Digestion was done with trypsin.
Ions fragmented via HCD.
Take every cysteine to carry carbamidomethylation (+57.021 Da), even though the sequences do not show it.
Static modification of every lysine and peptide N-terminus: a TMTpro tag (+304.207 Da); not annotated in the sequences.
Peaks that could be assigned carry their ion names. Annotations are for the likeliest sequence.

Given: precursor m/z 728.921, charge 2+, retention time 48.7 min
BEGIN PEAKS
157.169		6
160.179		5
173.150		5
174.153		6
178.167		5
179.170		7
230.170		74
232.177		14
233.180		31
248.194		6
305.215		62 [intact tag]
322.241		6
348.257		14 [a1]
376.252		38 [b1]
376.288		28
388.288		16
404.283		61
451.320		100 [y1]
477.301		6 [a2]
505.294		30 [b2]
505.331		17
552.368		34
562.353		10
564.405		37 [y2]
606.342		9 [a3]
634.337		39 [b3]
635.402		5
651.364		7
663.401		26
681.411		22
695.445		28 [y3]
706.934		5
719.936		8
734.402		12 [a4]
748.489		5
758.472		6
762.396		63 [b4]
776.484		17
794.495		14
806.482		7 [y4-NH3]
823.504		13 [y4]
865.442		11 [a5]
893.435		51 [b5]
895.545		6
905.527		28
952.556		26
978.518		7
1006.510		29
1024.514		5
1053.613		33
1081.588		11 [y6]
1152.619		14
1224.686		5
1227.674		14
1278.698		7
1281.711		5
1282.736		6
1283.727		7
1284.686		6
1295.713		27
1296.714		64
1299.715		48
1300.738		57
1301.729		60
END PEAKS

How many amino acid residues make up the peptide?
Peptide length = 7 residues.

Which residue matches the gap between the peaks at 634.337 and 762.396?
The spacing of 128.059 matches glutamine (Q), whose residue mass is 128.059.

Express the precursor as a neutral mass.
The neutral mass is 1455.827 Da, from (m/z − 1.00728) × 2.

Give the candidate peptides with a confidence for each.
1) AEEQMLK (0.99)
Apparently also in the isolation window: VTGTLETK/2 at m/z 728.95, with b2 = 505.33; y2 = 552.37; b3 = 562.35; b4 = 663.40; y3 = 681.41; b5 = 776.48; y4 = 794.50; y5 = 895.55; b6 = 905.53; y7 = 1053.61